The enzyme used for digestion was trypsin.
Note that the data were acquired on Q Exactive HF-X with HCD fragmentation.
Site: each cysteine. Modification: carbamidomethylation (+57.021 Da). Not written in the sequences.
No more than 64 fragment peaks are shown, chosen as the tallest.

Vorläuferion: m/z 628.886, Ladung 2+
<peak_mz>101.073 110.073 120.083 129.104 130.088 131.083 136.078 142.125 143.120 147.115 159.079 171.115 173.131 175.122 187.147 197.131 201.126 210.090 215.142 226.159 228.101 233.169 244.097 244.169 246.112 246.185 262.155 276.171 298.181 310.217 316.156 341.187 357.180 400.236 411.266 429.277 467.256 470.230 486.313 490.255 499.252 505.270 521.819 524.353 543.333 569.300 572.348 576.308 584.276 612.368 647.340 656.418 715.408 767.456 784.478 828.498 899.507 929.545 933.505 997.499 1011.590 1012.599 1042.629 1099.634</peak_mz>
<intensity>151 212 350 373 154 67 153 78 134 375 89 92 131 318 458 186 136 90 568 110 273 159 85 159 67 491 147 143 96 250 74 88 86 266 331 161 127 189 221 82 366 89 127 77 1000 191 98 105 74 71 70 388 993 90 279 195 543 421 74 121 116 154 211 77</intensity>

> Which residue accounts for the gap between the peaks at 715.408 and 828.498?
It works out to 113.090, which fits leucine or isoleucine (L/I) (residue mass 113.084).

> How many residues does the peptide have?
Residue count: 11.

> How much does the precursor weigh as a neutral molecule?
Computed: 1255.757 Da. Method: (m/z − 1.00728) × 2.

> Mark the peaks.
129.104 -> y1-H2O, 130.088 -> y1-NH3, 147.115 -> y1, 187.147 -> a2, 197.131 -> b2-H2O, 215.142 -> b2, 246.185 -> y2, 310.217 -> b3-H2O, 411.266 -> b4-H2O, 429.277 -> b4, 470.230 -> int. PKED, 490.255 -> y4, 521.819 -> y9++, 524.353 -> b5-H2O, 569.300 -> int. PKEDV, 572.348 -> y10++, 715.408 -> y6, 828.498 -> y7, 929.545 -> y8, 1011.590 -> b9, 1042.629 -> y9

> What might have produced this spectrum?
{"LTITIPKEDVK": "confident"}

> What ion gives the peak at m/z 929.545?
m/z 929.545 is identified as y8, representing the last 8 residues (TIPKEDVK), charge 1+.

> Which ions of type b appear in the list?
b2, b4 and b9.

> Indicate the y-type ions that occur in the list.
y1, y2, y4, y6, y7, y8, y9 and y10.